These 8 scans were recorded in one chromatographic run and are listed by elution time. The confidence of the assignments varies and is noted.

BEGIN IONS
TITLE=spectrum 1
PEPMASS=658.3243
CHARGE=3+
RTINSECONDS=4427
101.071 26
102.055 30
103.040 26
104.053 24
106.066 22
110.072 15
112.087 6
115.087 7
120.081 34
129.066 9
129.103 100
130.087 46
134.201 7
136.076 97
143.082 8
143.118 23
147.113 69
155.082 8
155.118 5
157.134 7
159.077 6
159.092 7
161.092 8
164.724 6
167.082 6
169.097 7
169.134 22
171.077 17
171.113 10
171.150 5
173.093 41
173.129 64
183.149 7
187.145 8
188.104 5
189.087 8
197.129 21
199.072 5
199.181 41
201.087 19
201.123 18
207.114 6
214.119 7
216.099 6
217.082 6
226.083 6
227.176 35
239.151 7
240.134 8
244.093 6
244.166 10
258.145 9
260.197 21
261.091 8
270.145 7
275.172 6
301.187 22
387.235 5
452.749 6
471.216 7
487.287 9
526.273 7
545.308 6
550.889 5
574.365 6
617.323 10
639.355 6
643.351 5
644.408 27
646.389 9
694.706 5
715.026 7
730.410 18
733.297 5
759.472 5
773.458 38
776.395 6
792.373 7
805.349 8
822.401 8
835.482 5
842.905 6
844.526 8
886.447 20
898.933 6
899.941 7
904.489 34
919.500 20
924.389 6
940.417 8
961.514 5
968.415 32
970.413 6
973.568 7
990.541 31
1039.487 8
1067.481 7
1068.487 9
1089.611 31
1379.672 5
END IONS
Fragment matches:
y1+: 147.11
y2+: 260.20
y5+: 644.41
y6+: 773.46
y6++: 387.24
y7+: 904.49
y7++: 452.75
b2+: 201.09
b7+: 805.35
b8+: 968.42
b9+: 1067.48
y1-H2O+: 129.10
y1-NH3+: 130.09
a2+: 173.09
a8+: 940.42
a9+: 1039.49
Imm-E: 102.06
Imm-M: 104.05
Imm-R-NH3: 112.09
Imm-Y: 136.08
b9+ 13C: 1068.49
Likeliest peptide: AEMERSTYVMEVRELK as its M+2 isotope, probability 90%
Cleavages seen: 8 of 15
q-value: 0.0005

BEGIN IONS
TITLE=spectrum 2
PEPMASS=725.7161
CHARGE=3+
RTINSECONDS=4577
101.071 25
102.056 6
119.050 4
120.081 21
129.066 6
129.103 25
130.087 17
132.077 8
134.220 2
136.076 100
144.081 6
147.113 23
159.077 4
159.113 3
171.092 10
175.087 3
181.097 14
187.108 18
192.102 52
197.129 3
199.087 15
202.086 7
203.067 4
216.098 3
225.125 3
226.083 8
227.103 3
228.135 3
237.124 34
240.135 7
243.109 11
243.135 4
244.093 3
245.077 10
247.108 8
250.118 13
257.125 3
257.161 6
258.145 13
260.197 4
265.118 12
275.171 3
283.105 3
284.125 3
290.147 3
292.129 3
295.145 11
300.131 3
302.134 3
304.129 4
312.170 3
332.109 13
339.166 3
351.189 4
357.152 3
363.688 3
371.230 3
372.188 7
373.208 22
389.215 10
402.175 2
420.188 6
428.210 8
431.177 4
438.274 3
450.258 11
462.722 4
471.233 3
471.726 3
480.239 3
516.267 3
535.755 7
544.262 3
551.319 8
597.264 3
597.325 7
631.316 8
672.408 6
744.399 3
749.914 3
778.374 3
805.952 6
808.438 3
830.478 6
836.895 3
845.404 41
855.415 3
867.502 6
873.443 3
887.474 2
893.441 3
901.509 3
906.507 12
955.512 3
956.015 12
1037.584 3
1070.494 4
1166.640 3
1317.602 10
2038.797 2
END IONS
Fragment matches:
y1+: 147.11
y2+: 275.17
y3+: 389.22
y5+: 631.32
y6+: 744.40
y7+: 873.44
y13++: 805.95
y16++: 955.51
b2+: 265.12
y1-H2O+: 129.10
y1-NH3+: 130.09
y2-H2O+: 257.16
y2-NH3+: 258.15
y3-NH3+: 372.19
b2-H2O+: 247.11
b3-H2O+: 304.13
a2+: 237.12
int GNQ: 300.13
int NQN: 357.15
Imm-Q: 101.07
Imm-E: 102.06
Imm-Y: 136.08
y16++ 13C: 956.02
Likeliest peptide: YTGNQIQNRIIEINQNQK as its M+1 isotope, probability 90%
Cleavages seen: 8 of 17
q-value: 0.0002

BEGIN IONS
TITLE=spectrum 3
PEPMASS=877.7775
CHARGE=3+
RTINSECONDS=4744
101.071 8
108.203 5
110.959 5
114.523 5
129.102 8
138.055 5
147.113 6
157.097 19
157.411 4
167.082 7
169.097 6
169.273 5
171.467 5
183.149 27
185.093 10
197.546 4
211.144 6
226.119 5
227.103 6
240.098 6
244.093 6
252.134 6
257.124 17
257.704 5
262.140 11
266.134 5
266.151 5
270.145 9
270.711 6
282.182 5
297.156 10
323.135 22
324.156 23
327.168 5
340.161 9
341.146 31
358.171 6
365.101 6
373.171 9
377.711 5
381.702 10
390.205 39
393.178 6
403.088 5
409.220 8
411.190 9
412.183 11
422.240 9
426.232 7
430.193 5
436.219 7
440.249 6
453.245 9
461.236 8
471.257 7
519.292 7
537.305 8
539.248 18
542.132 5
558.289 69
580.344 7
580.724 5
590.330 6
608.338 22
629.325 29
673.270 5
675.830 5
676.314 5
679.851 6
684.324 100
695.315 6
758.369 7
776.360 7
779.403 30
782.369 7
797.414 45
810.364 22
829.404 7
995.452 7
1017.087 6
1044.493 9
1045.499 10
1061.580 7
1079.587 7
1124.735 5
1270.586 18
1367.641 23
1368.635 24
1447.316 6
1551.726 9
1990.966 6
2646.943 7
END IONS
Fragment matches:
y1+: 147.11
y2+: 262.14
y4+: 461.24
y5+: 558.29
y6+: 629.33
y7+: 758.37
y8+: 829.40
y10+: 1044.49
y12+: 1270.59
y13+: 1367.64
y13++: 684.32
y15+: 1551.73
y15++: 776.36
y20+: 1990.97
b2+: 257.12
b3+: 358.17
b4+: 471.26
b8+: 797.41
y1-H2O+: 129.10
y3-NH3+: 373.17
b2-NH3+: 240.10
b3-H2O+: 340.16
b3-NH3+: 341.15
b4-H2O+: 453.25
b8-H2O+: 779.40
a1+: 101.07
int PS-CO: 157.10
int PS-H2O: 167.08
int PA: 169.10
int LP-CO: 183.15
int PS: 185.09
int LP: 211.14
int PE: 227.10
int QD: 244.09
int PAT-H2O: 252.13
int PAT: 270.15
int LPA: 282.18
int PAQ: 297.16
int PPE: 324.16
int PATG: 327.17
int SPPE: 411.19
int PAQD: 412.18
int QTLP: 440.25
int PATGPL: 537.31
int PPESQ: 539.25
y10+ 13C: 1045.50
y13+ 13C: 1368.64
Likeliest peptide: QQTLPATGPLAPSPPESQAEAPAQDK as its M+2 isotope, probability 99%
Cleavages seen: 16 of 25
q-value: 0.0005

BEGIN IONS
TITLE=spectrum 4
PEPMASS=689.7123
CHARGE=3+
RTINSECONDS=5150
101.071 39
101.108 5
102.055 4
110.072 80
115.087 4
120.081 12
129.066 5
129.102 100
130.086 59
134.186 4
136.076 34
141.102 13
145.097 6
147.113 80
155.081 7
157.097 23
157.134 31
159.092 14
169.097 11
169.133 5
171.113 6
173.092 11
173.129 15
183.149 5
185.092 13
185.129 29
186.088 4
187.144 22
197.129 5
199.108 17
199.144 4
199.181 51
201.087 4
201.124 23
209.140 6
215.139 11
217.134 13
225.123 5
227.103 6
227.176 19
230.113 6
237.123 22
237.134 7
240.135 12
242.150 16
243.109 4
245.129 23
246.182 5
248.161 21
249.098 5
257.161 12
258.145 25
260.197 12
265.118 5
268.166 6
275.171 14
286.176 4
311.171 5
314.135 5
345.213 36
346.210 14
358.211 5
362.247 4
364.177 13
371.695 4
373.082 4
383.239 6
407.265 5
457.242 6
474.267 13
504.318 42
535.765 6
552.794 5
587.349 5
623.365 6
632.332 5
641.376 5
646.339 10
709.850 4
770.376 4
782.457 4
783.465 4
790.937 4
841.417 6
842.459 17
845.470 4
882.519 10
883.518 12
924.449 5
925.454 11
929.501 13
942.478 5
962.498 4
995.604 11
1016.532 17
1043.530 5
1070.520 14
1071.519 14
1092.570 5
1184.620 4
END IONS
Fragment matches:
y1+: 147.11
y2+: 260.20
y3+: 407.27
y4+: 504.32
y5+: 641.38
y7+: 882.52
y8+: 995.60
b2+: 185.09
b3+: 314.14
b7+: 770.38
b8+: 841.42
b10+: 1070.52
b10++: 535.77
y1-H2O+: 129.10
y1-NH3+: 130.09
b9-H2O+: 924.45
a2+: 157.10
int PFI: 358.21
Imm-Q: 101.07
Imm-K: 101.11
Imm-E: 102.06
Imm-H: 110.07
Imm-F: 120.08
y7+ 13C: 883.52
b9-H2O+ 13C: 925.45
b10+ 13C: 1071.52
Likeliest peptide: SPEQRATATQLLQHPFIK as its M+2 isotope, probability 99%
Cleavages seen: 11 of 17
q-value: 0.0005

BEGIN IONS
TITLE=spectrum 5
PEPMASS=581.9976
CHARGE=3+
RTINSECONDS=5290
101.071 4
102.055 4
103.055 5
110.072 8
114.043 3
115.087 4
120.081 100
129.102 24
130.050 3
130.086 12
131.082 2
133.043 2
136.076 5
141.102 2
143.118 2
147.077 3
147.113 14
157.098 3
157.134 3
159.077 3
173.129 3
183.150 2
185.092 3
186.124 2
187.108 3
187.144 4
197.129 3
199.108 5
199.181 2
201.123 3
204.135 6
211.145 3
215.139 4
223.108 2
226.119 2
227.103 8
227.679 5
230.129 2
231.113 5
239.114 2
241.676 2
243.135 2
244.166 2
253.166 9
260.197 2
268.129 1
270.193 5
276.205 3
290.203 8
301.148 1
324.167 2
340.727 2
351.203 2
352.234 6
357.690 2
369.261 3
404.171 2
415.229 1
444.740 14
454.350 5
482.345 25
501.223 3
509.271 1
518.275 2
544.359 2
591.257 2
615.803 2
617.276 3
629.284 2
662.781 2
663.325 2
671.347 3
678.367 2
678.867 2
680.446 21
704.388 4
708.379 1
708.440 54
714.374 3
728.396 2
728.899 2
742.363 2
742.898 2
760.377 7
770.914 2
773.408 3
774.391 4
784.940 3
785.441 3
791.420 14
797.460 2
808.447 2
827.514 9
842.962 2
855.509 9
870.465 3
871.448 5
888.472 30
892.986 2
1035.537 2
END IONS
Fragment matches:
y1+: 147.11
y2+: 260.20
y4+: 544.36
y5+: 704.39
y6+: 791.42
y7+: 888.47
y7++: 444.74
y8+: 1035.54
y8++: 518.28
b2+: 270.19
b3+: 369.26
b4+: 482.35
b4++: 241.68
b5++: 290.20
b6+: 708.44
b7+: 855.51
b11++: 678.37
y1-H2O+: 129.10
y1-NH3+: 130.09
y6-H2O+: 773.41
y6-NH3+: 774.39
y7-H2O+: 870.47
y7-NH3+: 871.45
y8-H2O++: 509.27
y12-H2O++: 728.40
b2-NH3+: 253.17
b3-NH3+: 352.23
a4+: 454.35
a6+: 680.45
a7+: 827.51
int PS-CO: 157.10
int LP-CO: 183.15
int PS: 185.09
int PE-CO: 199.11
int LP: 211.15
int PE: 227.10
int SC[Carbamidomethyl]R: 404.17
int PSC[Carbamidomethyl]R: 501.22
int PSC[Carbamidomethyl]RQ: 629.28
int PSC[Carbamidomethyl]RQL: 742.36
Imm-Q: 101.07
Imm-E: 102.06
Imm-F: 120.08
Imm-C(cam): 133.04
b11++ 13C: 678.87
y12-H2O++ 13C: 728.90
Likeliest peptide: LRVLPEFPSC[Carbamidomethyl]RQLK as its M+1 isotope, probability 99%
Cleavages seen: 12 of 13
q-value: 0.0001

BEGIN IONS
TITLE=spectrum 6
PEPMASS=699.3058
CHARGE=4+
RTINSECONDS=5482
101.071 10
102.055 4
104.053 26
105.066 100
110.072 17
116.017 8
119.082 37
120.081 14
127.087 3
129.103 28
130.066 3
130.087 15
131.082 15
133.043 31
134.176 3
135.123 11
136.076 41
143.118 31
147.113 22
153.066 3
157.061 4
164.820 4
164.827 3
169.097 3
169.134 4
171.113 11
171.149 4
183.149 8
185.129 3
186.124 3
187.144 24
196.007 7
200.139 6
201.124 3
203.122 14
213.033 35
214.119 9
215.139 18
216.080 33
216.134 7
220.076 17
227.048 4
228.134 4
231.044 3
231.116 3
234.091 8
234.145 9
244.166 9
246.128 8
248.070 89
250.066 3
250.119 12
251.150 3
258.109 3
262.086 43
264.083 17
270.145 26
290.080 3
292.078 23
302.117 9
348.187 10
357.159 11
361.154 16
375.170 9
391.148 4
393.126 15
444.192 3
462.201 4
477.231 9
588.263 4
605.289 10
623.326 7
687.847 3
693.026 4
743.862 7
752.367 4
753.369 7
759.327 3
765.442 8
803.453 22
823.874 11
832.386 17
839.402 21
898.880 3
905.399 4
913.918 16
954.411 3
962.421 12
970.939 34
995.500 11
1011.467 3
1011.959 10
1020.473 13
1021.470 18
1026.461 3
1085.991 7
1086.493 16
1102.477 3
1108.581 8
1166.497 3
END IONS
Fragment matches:
y1+: 147.11
y2+: 234.15
y3+: 348.19
y4+: 477.23
y5+: 605.29
y7+: 839.40
y8+: 995.50
y9+: 1108.58
y10++: 623.33
y11++: 687.85
y12++: 752.37
y13++: 832.39
y14++: 913.92
y15++: 970.94
y16++: 1020.47
y17++: 1085.99
b2+: 248.07
b3+: 361.15
b4+: 462.20
y1-H2O+: 129.10
y1-NH3+: 130.09
y2-H2O+: 216.13
y5-NH3+: 588.26
y12-NH3++: 743.86
y13-NH3++: 823.87
y14-NH3++: 905.40
y15-NH3++: 962.42
y16-H2O++: 1011.47
y16-NH3++: 1011.96
b4-H2O+: 444.19
a2+: 220.08
int C[Carbamidomethyl]LT-H2O: 357.16
int C[Carbamidomethyl]LT: 375.17
int C[Carbamidomethyl]MV: 391.15
int TC[Carbamidomethyl]M: 393.13
Imm-Q: 101.07
Imm-E: 102.06
Imm-M: 104.05
Imm-H: 110.07
Imm-C(cam): 133.04
Imm-Y: 136.08
y17++ 13C: 1086.49
Likeliest peptide: SC[Carbamidomethyl]LTC[Carbamidomethyl]MVNYC[Carbamidomethyl]EEHLRPHQENSK as its M+2 isotope, probability 99%
Cleavages seen: 19 of 21
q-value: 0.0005

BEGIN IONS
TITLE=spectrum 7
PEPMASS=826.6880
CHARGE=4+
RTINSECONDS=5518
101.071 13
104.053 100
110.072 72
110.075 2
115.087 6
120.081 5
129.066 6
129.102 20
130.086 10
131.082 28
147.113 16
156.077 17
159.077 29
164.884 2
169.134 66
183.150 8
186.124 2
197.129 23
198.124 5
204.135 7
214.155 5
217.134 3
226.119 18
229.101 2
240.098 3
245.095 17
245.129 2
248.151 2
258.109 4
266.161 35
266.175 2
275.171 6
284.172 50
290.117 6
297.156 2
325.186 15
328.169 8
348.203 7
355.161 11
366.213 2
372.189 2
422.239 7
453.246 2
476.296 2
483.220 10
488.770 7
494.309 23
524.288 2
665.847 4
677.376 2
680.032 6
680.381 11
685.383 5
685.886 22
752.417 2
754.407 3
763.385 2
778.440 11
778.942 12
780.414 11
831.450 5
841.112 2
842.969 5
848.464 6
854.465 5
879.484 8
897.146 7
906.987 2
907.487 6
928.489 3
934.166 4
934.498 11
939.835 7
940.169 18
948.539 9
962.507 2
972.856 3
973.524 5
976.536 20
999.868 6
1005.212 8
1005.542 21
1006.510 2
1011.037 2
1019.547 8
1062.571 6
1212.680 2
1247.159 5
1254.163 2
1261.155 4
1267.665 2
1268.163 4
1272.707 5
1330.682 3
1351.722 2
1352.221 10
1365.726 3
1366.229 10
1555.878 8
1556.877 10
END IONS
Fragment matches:
y1+: 147.11
y2+: 284.17
y4+: 494.31
y10+: 1212.68
y13+: 1555.88
y13++: 778.44
y15++: 906.99
y17++: 1019.55
y17+++: 680.03
y22+++: 854.47
y23+++: 897.15
y24+++: 939.84
y25+++: 972.86
y26+++: 1005.21
b2+: 159.08
b3+: 290.12
y1-H2O+: 129.10
y1-NH3+: 130.09
y2-H2O+: 266.16
y4-H2O+: 476.30
y16-NH3++: 962.51
y17-NH3++: 1011.04
a2+: 131.08
int PAQ: 297.16
int PVQ: 325.19
int MPV: 328.17
int PIH: 348.20
int PQE: 355.16
int PVQQ: 453.25
int QPQE: 483.22
int PVQQAR: 680.38
Imm-Q: 101.07
Imm-M: 104.05
Imm-H: 110.07
Imm-F: 120.08
y13++ 13C: 778.94
y15++ 13C: 907.49
y24+++ 13C: 940.17
y26+++ 13C: 1005.54
y13+ 13C: 1556.88
Likeliest peptide: SAMPVQQARPAQPQEQPFVSSRFLQPIHK as its M+1 isotope, probability 90%
Cleavages seen: 13 of 28
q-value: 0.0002

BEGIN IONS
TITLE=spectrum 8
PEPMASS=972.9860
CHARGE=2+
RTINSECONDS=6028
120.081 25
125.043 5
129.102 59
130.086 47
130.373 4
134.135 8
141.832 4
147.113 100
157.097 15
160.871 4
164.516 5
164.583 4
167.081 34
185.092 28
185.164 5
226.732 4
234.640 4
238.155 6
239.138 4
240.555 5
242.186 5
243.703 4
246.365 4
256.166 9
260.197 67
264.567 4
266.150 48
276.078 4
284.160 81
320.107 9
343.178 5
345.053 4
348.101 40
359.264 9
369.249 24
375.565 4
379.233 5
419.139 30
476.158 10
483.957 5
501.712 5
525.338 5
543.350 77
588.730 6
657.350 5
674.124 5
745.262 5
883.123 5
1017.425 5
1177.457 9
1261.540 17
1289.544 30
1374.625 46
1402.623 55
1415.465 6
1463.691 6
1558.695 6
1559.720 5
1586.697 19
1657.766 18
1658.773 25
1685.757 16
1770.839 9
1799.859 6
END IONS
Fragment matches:
y1+: 147.11
y2+: 260.20
y3+: 359.26
y5+: 543.35
b3+: 348.10
b4+: 419.14
b5+: 476.16
b11++: 588.73
b12+: 1289.54
b13+: 1402.62
b15+: 1586.70
y1-H2O+: 129.10
y1-NH3+: 130.09
y2-H2O+: 242.19
y5-H2O+: 525.34
b8-H2O+: 745.26
a3+: 320.11
a12+: 1261.54
a13+: 1374.63
int PS-CO: 157.10
int PS-H2O: 167.08
int PS: 185.09
int PSV-H2O: 266.15
int PSV: 284.16
Imm-F: 120.08
Likeliest peptide: C[Pyro-carbamidomethyl]GFAGETGPRC[Carbamidomethyl]IIPSVIK, probability 70%

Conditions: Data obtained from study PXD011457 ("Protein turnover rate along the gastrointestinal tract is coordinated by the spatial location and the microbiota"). The sample was sourced from Mus musculus. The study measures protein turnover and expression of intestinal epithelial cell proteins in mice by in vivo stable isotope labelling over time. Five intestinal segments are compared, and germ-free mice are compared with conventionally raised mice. Sample conditions: fraction: SAX fraction pH 11. Digestion was done with trypsin. Spectra were acquired by HCD fragmentation.